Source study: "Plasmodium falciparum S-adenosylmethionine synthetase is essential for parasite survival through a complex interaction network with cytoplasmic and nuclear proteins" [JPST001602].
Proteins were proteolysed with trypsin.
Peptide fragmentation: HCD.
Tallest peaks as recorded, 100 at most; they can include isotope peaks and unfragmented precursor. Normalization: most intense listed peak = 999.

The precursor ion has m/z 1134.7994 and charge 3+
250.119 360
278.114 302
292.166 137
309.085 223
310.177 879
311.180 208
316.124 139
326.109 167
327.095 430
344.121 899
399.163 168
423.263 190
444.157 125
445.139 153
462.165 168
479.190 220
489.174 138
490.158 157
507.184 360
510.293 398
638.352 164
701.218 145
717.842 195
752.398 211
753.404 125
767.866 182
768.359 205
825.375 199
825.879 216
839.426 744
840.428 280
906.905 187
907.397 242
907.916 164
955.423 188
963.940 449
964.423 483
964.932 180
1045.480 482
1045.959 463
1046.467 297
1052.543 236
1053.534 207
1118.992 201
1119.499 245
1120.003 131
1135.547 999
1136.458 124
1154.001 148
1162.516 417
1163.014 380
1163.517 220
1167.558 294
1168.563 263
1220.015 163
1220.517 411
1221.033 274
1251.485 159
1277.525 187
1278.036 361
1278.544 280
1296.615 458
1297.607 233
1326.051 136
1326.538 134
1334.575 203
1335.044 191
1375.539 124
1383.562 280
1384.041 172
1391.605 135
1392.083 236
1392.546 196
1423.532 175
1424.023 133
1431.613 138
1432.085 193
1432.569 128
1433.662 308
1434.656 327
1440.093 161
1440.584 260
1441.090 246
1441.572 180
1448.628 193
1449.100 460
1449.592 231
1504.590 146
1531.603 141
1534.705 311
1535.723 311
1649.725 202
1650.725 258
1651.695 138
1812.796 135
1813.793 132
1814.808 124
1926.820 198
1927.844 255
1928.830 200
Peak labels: y2 +YK 310.177 | y3 +I 423.263 | y4 +S 510.293 | y5 +Q 638.352 | y6 +N 752.398 | y7 +S 839.426 | y9 +NV 1052.543 | y10 +D 1167.558 | y11 +E 1296.615 | y12 +H 1433.662 | y13 +T 1534.705 | y13^2+ 767.866 | y14 +D 1649.725 | y14^2+ 825.375 | y15 +Y 1812.796 | y15^2+ 906.905 | y16 +N 1926.820 | y16^2+ 963.940 | y17^2+ +Y 1045.480 | y18^2+ +F 1118.992 | y19^2+ +S 1162.516 | y20^2+ +D 1220.015 | y21^2+ +D 1277.525 | y22^2+ +N 1334.575 | y23^2+ +N 1391.605 | y24^2+ +N 1448.628 | b3 +DNN 344.121 | b4 +Y 507.184 | y2-18 292.166 | y16-17^2+ 955.423 | y19-17^2+ 1154.001 | y22-17^2+ 1326.051 | y24-17^2+ 1440.093 | b3-18 326.109 | b3-17 327.095 | b4-18 489.174 | b4-17 490.158 | a3 316.124 | a4 479.190 | internal-NY-28 250.119 | internal-NY 278.114 | y2 iso1 311.180 | y6 iso1 753.404 | y14^2+ iso1 825.879 | y7 iso1 840.428 | y18^2+ iso1 1119.499 | y18^2+ iso2 1120.003 | y19^2+ iso1 1163.014 | y19^2+ iso2 1163.517 | y10 iso1 1168.563 | y20^2+ iso1 1220.517 | y21^2+ iso1 1278.036 | y21^2+ iso2 1278.544 | y12 iso1 1434.656 | y24-17^2+ iso1 1440.584 | y24-17^2+ iso2 1441.090 | y14 iso1 1650.725 | y15 iso1 1813.793 | y15 iso2 1814.808
Proposed peptide: DNNYNNNDDSFYNYDTHEDNVSNQSIYK
Match probability: 0.99
Modifications: none
Theoretical neutral mass: 3401.3617 Da
Explained intensity: 63%
Stretches of unproven order: D1-N3, N20-V21, Y27-K28